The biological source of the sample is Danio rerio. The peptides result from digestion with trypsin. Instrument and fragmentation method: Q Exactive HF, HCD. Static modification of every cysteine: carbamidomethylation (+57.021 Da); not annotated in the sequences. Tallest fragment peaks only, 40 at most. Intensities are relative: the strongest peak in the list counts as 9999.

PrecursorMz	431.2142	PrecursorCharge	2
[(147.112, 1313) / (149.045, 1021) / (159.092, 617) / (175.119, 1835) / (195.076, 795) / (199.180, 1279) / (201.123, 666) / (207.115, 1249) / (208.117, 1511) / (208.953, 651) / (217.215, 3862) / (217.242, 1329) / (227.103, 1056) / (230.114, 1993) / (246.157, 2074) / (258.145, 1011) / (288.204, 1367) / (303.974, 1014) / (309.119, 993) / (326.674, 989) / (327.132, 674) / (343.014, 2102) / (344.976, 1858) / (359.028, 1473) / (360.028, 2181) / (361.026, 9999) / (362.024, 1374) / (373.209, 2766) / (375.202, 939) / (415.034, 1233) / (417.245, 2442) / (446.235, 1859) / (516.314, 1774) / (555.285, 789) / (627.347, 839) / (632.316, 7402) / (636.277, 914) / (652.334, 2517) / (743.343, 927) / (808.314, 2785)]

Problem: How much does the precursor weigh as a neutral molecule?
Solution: 860.414 Da, which is the difference m/z − 1.00728 multiplied by 2.

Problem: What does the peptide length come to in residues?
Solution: 7 residues in total.

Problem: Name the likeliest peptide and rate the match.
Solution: TQWAEAR
Assignment confidence: 0.99
Other candidates: none close

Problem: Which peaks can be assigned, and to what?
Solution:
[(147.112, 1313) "?" / (149.045, 1021) "?" / (159.092, 617) "immonium W" / (175.119, 1835) "y1" / (195.076, 795) "?" / (199.180, 1279) "?" / (201.123, 666) "?" / (207.115, 1249) "?" / (208.117, 1511) "?" / (208.953, 651) "?" / (217.215, 3862) "?" / (217.242, 1329) "?" / (227.103, 1056) "?" / (230.114, 1993) "b2" / (246.157, 2074) "y2" / (258.145, 1011) "?" / (288.204, 1367) "?" / (303.974, 1014) "?" / (309.119, 993) "?" / (326.674, 989) "?" / (327.132, 674) "?" / (343.014, 2102) "?" / (344.976, 1858) "?" / (359.028, 1473) "?" / (360.028, 2181) "?" / (361.026, 9999) "?" / (362.024, 1374) "?" / (373.209, 2766) "?" / (375.202, 939) "y3" / (415.034, 1233) "?" / (417.245, 2442) "?" / (446.235, 1859) "y4" / (516.314, 1774) "?" / (555.285, 789) "?" / (627.347, 839) "?" / (632.316, 7402) "y5" / (636.277, 914) "?" / (652.334, 2517) "?" / (743.343, 927) "y6-NH3" / (808.314, 2785) "?"]

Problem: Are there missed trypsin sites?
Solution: None were missed.

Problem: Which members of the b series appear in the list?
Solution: b2.